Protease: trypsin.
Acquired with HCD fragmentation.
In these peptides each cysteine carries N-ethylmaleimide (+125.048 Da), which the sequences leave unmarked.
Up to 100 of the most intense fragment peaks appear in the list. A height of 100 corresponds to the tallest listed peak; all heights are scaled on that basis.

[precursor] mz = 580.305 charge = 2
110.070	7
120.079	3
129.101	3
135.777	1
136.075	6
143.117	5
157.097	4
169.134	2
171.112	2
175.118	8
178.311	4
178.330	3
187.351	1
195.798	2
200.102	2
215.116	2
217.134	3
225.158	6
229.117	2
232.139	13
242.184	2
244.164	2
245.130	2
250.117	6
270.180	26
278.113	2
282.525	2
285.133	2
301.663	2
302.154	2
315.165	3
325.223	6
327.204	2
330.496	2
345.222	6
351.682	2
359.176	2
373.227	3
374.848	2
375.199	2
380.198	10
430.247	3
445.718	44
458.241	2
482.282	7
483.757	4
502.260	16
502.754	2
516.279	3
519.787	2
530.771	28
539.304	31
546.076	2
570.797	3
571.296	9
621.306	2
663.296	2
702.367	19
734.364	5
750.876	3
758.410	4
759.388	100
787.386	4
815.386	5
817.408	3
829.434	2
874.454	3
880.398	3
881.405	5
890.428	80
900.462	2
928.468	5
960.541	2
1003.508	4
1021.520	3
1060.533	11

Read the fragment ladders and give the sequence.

Since the precursor at m/z 580.305 has charge 2+, its neutral mass is 1158.595 Da.

Beginning at water plus a proton (19.018), read the y ions from the C-terminus:
y1 175.118: +156.100 = R
y2 232.139: +57.021 = G
y3 345.222: +113.083 = L/I
y4 482.282: +137.060 = H
y5 539.304: +57.022 = G
y6 702.367: +163.063 = Y
y7 759.388: +57.021 = G
y8 890.428: +131.040 = M
y9 1003.508: +113.080 = L/I
y10 1060.533: +57.025 = G
The gap from the last y ion to the whole peptide (MH+) is 99.07, which corresponds to V

b series (read from the N-terminus; start 1.007, a proton):
b 157.097: +156.090 = tentatively R, or G + V, order unknown
b 270.180: +113.083 = L/I
b 458.241: +188.061 = tentatively G + M, or S + T, order unknown
b 621.306: +163.065 = Y
b 815.386: +194.080 = tentatively G + H, order unknown
b 928.468: +113.082 = L/I
Difference between MH+ less water and the last b ion: 213.12 = tentatively G + R, or N + V, order unknown

The spectrum is assigned to VGIMGYGHIGR, calculated mass 1158.597 Da. The masses do not tell L from I, so that choice is not read from the ladders.

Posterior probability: 0.99
Interpreted peaks: 759.39 (y7+) | 890.43 (y8+) | 445.72 (y8++) | 539.30 (y5+) | 530.77 (y10++) | 270.18 (b3+) | 702.37 (y6+) | 502.26 (y9++) | 232.14 (y2+) | 1060.53 (y10+) | 380.20 (y7++) | 571.30 (prec-H2O++) | 175.12 (y1+) | 482.28 (y4+) | 110.07 (immonium H) | 345.22 (y3+) | 136.08 (immonium Y) | 815.39 (b8+) | 928.47 (b9+) | 143.12 (internal GI-CO) | 1003.51 (y9+) | 157.10 (b2+) | 787.39 (a8+) | 129.10 (a2+) | 217.13 (internal IM-CO) | 430.25 (a5+) | 245.13 (internal IM) | 458.24 (b5+) | 302.15 (internal GIM) | 621.31 (b6+) | 359.18 (internal GIMG) | 278.11 (internal GYG) | 242.18 (a3+) | 215.12 (y2-NH3+) | 171.11 (internal GI)